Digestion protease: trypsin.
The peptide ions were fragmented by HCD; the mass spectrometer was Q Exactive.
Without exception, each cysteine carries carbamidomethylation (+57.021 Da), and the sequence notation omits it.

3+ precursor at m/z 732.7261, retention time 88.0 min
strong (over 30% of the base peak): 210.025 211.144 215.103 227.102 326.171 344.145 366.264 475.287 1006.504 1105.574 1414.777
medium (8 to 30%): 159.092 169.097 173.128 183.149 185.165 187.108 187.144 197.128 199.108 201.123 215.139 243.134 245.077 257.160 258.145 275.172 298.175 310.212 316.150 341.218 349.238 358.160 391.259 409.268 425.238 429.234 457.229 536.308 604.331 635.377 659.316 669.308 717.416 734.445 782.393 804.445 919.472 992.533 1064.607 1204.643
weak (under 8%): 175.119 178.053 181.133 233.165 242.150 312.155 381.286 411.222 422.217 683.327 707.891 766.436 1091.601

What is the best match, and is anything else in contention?
VDEIPEVPLVVSDSIESLQK
Conf.: 0.99

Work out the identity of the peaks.
275.172 -> y2 +QK | 475.287 -> y4 +SL | 604.331 -> y5 +E | 717.416 -> y6 +I | 804.445 -> y7 +S | 919.472 -> y8 +D | 1006.504 -> y9 +S | 1105.574 -> y10 +V | 1204.643 -> y11 +V | 1414.777 -> y13 +PL | 707.891 -> y13²⁺ | 215.103 -> b2 +VD | 344.145 -> b3 +E | 457.229 -> b4 +I | 683.327 -> b6 +PE | 782.393 -> b7 +V | 992.533 -> b9 +PL | 1091.601 -> b10 +V | 257.160 -> y2-H2O | 258.145 -> y2-NH3 | 187.108 -> a2 | 316.150 -> a3 | 429.234 -> a4 | 173.128 -> SI-CO internal | 183.149 -> IP-CO internal | 197.128 -> VP internal | 199.108 -> PE-CO internal | 201.123 -> SI internal | 211.144 -> IP internal | 215.139 -> EI-CO internal | 227.102 -> PE internal | 242.150 -> LQ internal | 243.134 -> EI internal | 245.077 -> DE internal | 310.212 -> VPL internal | 326.171 -> PEV internal | 358.160 -> DEI internal | 536.308 -> PEVPL internal | 635.377 -> PEVPLV internal

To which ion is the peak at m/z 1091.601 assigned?
m/z 1091.601: b10, the first 10 residues (VDEIPEVPLV), charge 1+.

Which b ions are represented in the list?
b2, b3, b4, b6, b7, b9 and b10.